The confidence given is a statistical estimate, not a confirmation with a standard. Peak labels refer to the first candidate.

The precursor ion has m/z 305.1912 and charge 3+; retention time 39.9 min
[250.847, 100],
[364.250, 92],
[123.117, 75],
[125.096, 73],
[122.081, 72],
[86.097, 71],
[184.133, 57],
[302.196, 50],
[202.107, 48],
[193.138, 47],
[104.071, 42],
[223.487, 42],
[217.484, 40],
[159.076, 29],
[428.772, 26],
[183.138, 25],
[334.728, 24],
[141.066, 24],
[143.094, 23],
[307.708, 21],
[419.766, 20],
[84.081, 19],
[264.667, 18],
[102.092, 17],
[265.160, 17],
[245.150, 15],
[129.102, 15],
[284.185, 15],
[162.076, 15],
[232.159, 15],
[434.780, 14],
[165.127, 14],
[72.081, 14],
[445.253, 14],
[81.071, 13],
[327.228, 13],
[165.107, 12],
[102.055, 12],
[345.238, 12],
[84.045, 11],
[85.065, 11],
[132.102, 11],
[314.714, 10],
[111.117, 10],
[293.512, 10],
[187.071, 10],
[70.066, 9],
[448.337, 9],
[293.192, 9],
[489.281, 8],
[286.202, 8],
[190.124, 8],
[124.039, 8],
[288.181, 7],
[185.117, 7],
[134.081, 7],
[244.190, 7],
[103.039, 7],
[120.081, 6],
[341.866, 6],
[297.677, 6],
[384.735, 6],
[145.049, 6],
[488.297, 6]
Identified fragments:
| m/z | ion |
|---|---|
| 132.102 | y1 |
| 314.714 | y5++ |
| 364.250 | y6++ |
| 428.772 | y7++ |
| 187.071 | b2 |
| 419.766 | y7-H2O++ |
| 159.076 | a2 |
| 72.081 | immonium V |
| 84.045 | immonium E-H2O |
| 86.097 | immonium L/I |
| 102.055 | immonium E |
Putative peptide: GEVRARLL
Match confidence: probable
Alternative assignments: none in contention
Modifications: none | Monoisotopic mass: 912.5505 Da | Explained intensity: 21% | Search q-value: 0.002 | Protein: Programmed cell death protein 7 (PDCD7, Q8N8D1) | Protein's organism: Homo sapiens | Precursor neutral mass: 912.552 Da | Order taken from the database: R4-L7

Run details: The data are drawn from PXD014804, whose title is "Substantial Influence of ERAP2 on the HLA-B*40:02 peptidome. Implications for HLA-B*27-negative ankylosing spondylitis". Sample from Homo sapiens. The sample: strain: HMy2.C1R transfected with HLA-B*40:02; material: B lymphoblastoid cells; extract: HLA class I-bound peptides (W6/32 immunoaffinity, acid elution). Undigested sample; no protease applied. How were the spectra acquired? On Q Exactive, using HCD.